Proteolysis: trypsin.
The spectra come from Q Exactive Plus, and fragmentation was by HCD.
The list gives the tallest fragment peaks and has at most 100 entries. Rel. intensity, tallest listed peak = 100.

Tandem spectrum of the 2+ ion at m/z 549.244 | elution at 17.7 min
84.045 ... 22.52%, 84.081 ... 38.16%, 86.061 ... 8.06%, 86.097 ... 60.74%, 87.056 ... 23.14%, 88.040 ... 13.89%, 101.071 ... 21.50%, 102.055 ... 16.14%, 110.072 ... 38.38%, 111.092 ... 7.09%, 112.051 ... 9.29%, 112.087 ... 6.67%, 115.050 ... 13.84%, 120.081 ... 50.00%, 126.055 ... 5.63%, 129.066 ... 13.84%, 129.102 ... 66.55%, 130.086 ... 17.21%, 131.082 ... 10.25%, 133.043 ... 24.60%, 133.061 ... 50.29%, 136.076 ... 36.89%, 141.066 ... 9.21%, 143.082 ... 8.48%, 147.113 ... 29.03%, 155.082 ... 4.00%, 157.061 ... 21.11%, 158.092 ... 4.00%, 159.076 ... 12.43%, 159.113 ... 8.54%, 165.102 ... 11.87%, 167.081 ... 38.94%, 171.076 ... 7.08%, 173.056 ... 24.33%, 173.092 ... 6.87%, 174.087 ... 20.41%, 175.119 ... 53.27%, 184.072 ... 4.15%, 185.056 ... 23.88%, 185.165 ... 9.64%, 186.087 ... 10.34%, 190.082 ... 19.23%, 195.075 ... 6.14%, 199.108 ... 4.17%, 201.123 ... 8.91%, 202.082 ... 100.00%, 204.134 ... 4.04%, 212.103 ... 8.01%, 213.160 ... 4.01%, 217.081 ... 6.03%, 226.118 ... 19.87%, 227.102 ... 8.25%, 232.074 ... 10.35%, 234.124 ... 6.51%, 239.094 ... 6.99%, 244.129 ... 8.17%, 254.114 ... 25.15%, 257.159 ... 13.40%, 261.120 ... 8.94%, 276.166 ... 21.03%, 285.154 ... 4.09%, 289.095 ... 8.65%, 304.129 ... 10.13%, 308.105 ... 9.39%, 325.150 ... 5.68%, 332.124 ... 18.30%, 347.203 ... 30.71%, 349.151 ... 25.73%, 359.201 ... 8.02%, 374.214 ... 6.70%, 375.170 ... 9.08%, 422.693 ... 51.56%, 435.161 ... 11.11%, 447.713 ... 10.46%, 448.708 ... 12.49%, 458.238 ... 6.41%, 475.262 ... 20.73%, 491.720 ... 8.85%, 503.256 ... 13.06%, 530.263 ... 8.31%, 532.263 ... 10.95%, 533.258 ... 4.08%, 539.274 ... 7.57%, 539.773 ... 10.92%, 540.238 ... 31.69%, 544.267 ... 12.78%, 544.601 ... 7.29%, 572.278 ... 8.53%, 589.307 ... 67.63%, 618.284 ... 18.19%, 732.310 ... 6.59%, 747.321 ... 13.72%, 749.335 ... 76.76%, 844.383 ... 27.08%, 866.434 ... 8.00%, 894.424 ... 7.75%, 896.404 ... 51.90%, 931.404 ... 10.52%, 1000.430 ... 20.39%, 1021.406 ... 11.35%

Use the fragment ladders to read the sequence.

With m/z 549.244 and charge 2+, the precursor has a neutral mass of 1096.473 Da.

y ladder from the C-terminus, baseline water + proton = 19.018:
y1 175.119: +156.101 = R
y2 276.166: +101.047 = T
y3 347.203: +71.037 = A
y4 475.262: +128.059 = Q
y5 589.307: +114.045 = N
y6 749.335: +160.028 = C(+57.02)
y7 896.404: +147.069 = F
Gap from the last y ion to MH+: 201.08 = a gap, perhaps N + S

b ladder from the N-terminus, baseline proton = 1.007:
b2 202.082: +201.075 = a gap, perhaps N + S
b3 349.151: +147.069 = F

The steps fix {201.075}FC[+57.0215]NQATR, where a mass stands for residues that they leave open.

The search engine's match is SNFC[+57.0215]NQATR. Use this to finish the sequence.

SN weighs 201.075, for the gap of 201.075.
Whole peptide: calculated 1096.472 Da, measured 1096.473.

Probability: 0.99
Peak identities: 84.045 is imm Q-NH3 | 87.056 is imm N | 101.071 is imm Q | 112.087 is imm R-NH3 | 120.081 is imm F | 133.043 is imm C(cam) | 158.092 is y1-NH3 | 174.087 is a2 | 175.119 is y1 | 184.072 is b2-H2O | 185.056 is b2-NH3 | 202.082 is b2 | 276.166 is y2 | 332.124 is b3-NH3 | 347.203 is y3 | 349.151 is b3 | 375.170 is y6++ | 448.708 is y7++ | 458.238 is y4-NH3 | 475.262 is y4 | 540.238 is prec-H2O++ | 572.278 is y5-NH3 | 589.307 is y5 | 732.310 is y6-NH3 | 749.335 is y6 | 896.404 is y7